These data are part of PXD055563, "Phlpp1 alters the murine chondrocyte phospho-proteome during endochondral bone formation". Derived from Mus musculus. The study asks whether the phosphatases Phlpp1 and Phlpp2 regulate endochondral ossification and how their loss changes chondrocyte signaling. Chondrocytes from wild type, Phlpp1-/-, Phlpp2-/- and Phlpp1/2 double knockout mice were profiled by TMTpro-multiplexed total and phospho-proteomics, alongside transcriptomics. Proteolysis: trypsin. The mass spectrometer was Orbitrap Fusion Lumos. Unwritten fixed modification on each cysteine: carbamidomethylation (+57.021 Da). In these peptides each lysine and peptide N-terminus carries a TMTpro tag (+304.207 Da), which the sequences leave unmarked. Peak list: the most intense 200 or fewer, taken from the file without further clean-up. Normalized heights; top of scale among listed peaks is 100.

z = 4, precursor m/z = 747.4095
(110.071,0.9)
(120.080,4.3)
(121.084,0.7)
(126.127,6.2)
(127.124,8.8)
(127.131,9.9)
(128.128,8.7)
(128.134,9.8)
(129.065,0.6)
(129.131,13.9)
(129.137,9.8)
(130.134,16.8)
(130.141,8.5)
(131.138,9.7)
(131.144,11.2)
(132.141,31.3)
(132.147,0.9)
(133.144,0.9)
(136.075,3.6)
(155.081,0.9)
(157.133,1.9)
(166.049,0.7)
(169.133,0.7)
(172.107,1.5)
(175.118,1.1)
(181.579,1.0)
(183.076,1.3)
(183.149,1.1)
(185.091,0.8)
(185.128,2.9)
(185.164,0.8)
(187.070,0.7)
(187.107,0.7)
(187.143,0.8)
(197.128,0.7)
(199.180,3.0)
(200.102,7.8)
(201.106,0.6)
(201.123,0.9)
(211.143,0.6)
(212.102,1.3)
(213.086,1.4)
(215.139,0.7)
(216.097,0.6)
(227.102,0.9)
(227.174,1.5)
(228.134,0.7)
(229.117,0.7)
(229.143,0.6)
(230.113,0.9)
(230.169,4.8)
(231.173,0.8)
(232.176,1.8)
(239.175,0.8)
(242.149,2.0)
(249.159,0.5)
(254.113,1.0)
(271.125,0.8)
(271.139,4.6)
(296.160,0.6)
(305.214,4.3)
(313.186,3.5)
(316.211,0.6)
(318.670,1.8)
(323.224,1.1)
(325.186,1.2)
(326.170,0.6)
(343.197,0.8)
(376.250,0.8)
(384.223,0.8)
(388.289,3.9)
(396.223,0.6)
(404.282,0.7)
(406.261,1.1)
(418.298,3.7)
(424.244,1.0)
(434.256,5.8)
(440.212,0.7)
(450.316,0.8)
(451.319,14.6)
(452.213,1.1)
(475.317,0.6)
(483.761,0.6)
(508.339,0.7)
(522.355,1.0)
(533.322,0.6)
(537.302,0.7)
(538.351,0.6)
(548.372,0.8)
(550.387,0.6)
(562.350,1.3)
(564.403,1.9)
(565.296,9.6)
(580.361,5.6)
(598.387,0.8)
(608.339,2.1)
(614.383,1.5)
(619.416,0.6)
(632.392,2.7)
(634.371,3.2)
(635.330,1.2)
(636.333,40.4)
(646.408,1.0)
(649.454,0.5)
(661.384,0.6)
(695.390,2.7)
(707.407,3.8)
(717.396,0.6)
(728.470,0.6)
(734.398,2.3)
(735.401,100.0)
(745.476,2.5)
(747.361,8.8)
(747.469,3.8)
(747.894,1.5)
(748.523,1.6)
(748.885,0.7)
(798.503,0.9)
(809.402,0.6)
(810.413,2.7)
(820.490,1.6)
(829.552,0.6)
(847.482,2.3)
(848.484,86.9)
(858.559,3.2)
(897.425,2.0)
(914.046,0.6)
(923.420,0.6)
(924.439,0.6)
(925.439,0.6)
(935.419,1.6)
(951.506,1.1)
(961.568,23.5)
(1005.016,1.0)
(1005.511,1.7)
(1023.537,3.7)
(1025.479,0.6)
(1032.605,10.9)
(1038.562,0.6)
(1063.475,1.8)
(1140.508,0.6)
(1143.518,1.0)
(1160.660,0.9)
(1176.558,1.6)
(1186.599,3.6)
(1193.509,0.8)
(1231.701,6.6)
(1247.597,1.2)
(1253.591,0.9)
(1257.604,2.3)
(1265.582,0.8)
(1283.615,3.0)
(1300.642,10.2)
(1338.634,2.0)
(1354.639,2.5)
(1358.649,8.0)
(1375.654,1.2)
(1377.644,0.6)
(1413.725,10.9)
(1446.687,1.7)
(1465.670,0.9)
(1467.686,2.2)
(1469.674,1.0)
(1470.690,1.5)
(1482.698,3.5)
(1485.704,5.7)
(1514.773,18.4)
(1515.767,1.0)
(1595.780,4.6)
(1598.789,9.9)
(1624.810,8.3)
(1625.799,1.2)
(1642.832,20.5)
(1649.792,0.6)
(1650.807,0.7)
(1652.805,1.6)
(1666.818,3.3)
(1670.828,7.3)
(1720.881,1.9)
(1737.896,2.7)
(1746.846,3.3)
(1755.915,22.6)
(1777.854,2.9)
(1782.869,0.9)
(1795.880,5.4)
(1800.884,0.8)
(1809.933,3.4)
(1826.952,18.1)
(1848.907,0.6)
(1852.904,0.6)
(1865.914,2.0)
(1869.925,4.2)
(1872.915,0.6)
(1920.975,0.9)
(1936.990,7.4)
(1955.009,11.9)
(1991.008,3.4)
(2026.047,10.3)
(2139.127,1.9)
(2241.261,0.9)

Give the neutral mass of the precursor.
Taking the proton mass 1.00728 off the m/z and then multiplying by 4 gives 2985.609 Da.

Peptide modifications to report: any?
No, there is none to report.

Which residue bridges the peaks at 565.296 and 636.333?
Observed 71.037, residue mass 71.037, matched to alanine (A).

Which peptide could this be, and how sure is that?
EMAVLIAQALQTINYGRDDEK
How sure: 0.99

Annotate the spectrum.
mz,ion
126.127,reporter
127.124,reporter
127.131,reporter
128.128,reporter
128.134,reporter
129.131,reporter
129.137,reporter
130.134,reporter
130.141,reporter
131.138,reporter
131.144,reporter
132.141,reporter
132.147,reporter
133.144,reporter
136.075,immonium Y
157.133,IA-28 internal
172.107,AQ-28 internal
185.128,IA internal
187.143,TI-28 internal
197.128,TI-18 internal
199.180,LI-28 internal
200.102,AQ internal
201.106,AQ internal iso1
212.102,QT-18 internal
215.139,TI internal
227.174,LI internal
228.134,IN internal
230.113,QT internal
242.149,LQ internal
271.139,AQA internal
305.214,intact tag
313.186,IAQ internal
325.186,LQT-18 internal
343.197,LQT internal
384.223,IAQA internal
406.261,a1
434.256,b1
451.319,y1
483.761,y5^2+
537.302,a2
562.350,y2-18
565.296,b2
580.361,y2
608.339,a3
636.333,b3
695.390,y3
707.407,a4
717.396,b4-18
735.401,b4
810.413,y4
820.490,a5
848.484,b5
961.568,b6
1005.016,y15-17^2+
1005.511,y15-17^2+ iso1
1023.537,y6
1032.605,b7
1160.660,b8
1186.599,y7
1231.701,b9
1283.615,y8-17
1300.642,y8
1413.725,y9
1514.773,y10
1515.767,y10 iso1
1624.810,y11-18
1642.832,y11
1737.896,y12-18
1755.915,y12
1809.933,y13-17
1826.952,y13
1936.990,y14-18
1955.009,y14
2026.047,y15
2139.127,y16

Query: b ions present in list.
b1, b2, b3, b4, b5, b6, b7, b8 and b9.